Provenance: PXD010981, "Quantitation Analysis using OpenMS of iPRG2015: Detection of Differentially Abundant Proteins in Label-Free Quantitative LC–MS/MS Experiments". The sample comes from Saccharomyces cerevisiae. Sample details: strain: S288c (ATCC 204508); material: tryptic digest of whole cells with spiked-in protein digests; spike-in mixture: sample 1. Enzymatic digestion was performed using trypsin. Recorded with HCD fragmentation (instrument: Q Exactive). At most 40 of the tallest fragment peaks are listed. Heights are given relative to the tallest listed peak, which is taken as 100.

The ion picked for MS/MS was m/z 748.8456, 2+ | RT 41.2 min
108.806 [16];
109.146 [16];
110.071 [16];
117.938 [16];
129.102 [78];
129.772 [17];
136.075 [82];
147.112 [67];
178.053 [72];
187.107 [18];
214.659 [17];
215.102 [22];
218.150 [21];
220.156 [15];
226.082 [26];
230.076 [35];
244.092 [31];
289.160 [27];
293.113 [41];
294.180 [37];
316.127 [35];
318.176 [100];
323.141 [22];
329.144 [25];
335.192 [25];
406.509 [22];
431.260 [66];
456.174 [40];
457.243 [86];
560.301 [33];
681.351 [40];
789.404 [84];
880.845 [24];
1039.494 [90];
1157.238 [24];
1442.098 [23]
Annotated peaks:
- 147.112: y1 +K
- 318.176: y3 +NG
- 431.260: y4 +I
- 560.301: y5 +E
- 789.404: y7 +TQ
- 1039.494: y9 +SY
- 215.102: b2 +VD
- 329.144: b3 +N
- 129.102: y1-H2O
- 187.107: a2
- 226.082: internal NE-H2O
- 230.076: internal DN
- 244.092: internal NE
- 136.075: Y immonium
Likeliest peptide: VDNESYTQEINGK
Conf.: 0.99
Competing matches: n/a
Modifications: none
Theoretical neutral mass: 1495.6791 Da
Protein: Exocyst complex component SEC3 (SEC3, P33332)
Protein positions: 460-472
Order not shown by the fragments: V1-D2, S5-Y6, T7-Q8, N11-G12